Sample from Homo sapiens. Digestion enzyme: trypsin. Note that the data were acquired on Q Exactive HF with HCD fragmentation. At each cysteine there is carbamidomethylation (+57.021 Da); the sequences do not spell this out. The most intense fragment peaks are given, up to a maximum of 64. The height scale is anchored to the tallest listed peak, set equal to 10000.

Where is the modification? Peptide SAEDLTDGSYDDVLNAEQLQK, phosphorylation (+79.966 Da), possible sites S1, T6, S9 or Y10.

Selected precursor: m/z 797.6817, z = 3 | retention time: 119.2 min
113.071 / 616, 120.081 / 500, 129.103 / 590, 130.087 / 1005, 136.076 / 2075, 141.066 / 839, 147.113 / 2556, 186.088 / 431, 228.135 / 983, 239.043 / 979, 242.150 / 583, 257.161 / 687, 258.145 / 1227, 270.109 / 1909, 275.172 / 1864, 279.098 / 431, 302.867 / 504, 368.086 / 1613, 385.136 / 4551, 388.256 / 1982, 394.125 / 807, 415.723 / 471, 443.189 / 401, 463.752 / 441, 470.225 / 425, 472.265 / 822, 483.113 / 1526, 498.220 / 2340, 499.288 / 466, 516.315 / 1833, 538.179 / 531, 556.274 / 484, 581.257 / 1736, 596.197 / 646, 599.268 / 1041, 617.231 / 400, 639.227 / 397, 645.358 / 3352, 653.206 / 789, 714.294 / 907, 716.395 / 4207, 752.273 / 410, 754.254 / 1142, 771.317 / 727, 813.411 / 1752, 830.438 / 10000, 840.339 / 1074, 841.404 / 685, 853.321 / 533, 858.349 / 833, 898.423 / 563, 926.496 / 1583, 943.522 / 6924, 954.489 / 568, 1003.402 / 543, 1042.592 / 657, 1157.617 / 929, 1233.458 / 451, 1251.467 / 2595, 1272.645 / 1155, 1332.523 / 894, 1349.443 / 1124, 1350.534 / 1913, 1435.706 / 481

The modification is located at S1, i.e. S[+79.9663]AEDLTDGSYDDVLNAEQLQK. b2 at 239.043, b3 at 368.086 and b4 at 483.113 can be matched with the modification on S1, but not with it on T6. The fragment evidence, b2 at 239.043, b3 at 368.086 and b4 at 483.113, agrees with S1 but not with S9. When tested against b2 at 239.043, b3 at 368.086 and b4 at 483.113, the placement at S1 holds and the placement at Y10 does not.

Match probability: 99%
Peak annotations: 129.103 y1-H2O, 130.087 y1-NH3, 136.076 imm(Y), 141.066 b2-H3PO4, 147.113 y1, 186.088 internal-NA, 228.135 internal-LN, 239.043 b2, 242.150 internal-QL, 257.161 y2-H2O, 258.145 y2-NH3, 270.109 b3-H3PO4, 275.172 y2, 279.098 internal-YD, 368.086 b3, 385.136 b4-H3PO4, 388.256 y3, 394.125 internal-YDD, 415.723 y7++, 443.189 internal-NAEQ, 463.752 y8-NH3++, 472.265 y8++, 483.113 b4, 498.220 b5-H3PO4, 499.288 y4-NH3, 516.315 y4, 596.197 b5, 599.268 b6-H3PO4, 645.358 y5, 714.294 b7-H3PO4, 716.395 y6, 771.317 b8-H3PO4, 813.411 y7-NH3, 830.438 y7, 858.349 b9-H3PO4, 898.423 y16++, 926.496 y8-NH3, 943.522 y8, 1042.592 y9, 1157.617 y10, 1251.467 b12-H3PO4, 1272.645 y11, 1349.443 b12, 1350.534 b13-H3PO4, 1435.706 y12